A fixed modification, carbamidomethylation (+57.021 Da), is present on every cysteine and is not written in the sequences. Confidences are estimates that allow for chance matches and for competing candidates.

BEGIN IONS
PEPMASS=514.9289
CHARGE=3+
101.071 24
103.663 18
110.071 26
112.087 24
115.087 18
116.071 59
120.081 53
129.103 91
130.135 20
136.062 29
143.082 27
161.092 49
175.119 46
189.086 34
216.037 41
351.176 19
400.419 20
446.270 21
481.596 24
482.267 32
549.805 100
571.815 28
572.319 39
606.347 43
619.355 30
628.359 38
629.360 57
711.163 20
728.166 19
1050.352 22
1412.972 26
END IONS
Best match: not identified

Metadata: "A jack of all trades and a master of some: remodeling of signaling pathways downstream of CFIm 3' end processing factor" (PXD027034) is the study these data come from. Organism(s): Homo sapiens. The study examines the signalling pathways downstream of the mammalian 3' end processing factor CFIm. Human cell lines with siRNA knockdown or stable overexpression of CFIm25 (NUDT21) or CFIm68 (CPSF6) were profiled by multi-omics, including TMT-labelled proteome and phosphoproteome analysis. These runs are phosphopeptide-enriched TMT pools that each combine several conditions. Sample conditions: material: cultured cells (cell line). Mass spectrometer used: Q Exactive HF.